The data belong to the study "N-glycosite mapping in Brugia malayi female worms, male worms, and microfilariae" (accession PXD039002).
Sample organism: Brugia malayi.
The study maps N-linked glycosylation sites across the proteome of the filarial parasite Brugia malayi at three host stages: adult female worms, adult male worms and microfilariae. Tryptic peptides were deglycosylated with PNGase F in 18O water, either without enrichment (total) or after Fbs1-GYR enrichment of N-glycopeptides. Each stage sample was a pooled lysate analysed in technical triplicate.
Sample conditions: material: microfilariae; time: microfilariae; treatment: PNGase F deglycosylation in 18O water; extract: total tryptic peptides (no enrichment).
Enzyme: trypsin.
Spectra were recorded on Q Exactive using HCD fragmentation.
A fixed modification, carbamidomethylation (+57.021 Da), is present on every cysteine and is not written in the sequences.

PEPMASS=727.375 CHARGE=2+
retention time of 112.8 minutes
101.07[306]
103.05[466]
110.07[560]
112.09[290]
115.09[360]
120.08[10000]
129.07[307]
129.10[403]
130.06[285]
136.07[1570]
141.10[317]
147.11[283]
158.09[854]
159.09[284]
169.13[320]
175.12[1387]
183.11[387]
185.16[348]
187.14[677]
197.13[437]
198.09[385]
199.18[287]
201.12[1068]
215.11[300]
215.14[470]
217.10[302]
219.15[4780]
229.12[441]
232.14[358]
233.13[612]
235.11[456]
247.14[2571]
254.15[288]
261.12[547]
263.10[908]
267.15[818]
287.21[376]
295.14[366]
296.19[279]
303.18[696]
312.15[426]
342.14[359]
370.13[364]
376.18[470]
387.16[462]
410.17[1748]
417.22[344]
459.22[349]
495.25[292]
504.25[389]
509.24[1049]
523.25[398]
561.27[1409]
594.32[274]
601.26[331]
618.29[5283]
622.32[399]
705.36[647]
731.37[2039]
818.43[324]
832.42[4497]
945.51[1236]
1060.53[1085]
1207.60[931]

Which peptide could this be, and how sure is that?
VFFDITIGGSNAGR, 99%

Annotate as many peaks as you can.
120.08	imm. F
618.29	y7
219.15	a2
832.42	y9
247.14	b2
731.37	y8
410.17	internal-FFD
561.27	y6
175.12	y1
945.51	y10
1060.53	y11
201.12	internal-DI-CO
509.24	b4
1207.60	y12
263.10	internal-FD
158.09	y1-NH3
267.15	internal-FF-CO
303.18	y3
187.14	internal-IT-CO
705.36	b6-H2O
215.14	internal-IT
376.18	internal-FDI
235.11	internal-FD-CO
229.12	internal-DI
197.13	internal-IT-H2O
622.32	b5
523.25	internal-FFDI
504.25	y5
295.14	internal-FF
232.14	y2
417.22	y4
601.26	y7-NH3
818.43	b7-H2O
129.07	internal-AG
101.07	internal-AG-CO
215.11	y2-NH3
112.09	imm. R-NH3
594.32	a5

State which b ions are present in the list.
b2, b4 and b5.

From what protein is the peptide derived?
Peptidyl-prolyl cis-trans isomerase (Bm1_55850, A0A0J9XUF2), residues 6 to 19.

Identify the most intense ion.
For m/z 120.08, the assignment is imm. F: the immonium ion of phenylalanine.

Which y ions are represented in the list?
y1, y2, y3, y4, y5, y6, y7, y8, y9, y10, y11 and y12.